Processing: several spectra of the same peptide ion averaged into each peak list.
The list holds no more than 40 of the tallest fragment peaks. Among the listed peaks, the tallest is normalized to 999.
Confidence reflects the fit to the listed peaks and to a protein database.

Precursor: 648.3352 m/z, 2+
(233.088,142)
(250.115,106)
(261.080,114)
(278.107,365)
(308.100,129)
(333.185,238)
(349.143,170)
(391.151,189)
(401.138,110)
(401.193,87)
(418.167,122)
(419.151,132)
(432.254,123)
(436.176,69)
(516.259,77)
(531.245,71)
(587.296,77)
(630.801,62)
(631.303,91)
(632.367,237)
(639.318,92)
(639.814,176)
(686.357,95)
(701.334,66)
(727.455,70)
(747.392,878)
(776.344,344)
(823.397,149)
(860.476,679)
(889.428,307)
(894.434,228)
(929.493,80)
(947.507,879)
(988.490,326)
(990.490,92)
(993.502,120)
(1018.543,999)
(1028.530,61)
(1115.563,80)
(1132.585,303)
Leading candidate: YNASIDSLVWK
Reliability: 99%
Mods: none
Elemental formula: C60H90N14O18
Explained intensity: 68%
Bond coverage: 8 of 10
Residues whose order the peaks leave open: S7-L8, W10-K11
What each peak is:
333.19	y(2)
432.25	y(3)
632.37	y(5)
747.39	y(6)
860.48	y(7)
947.51	y(8)
1018.54	y(9)
1132.59	y(10)
278.11	b(2)
349.14	b(3)
436.18	b(4)
929.49	y(8)-H2O
1115.56	y(10)-NH3
261.08	b(2)-NH3
418.17	b(4)-H2O
419.15	b(4)-NH3
531.25	b(5)-H2O
250.12	a(2)
639.32	p-H2O++
639.81	p-NH3++

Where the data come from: Sample from Zea mays. Precursor fragmentation: CID.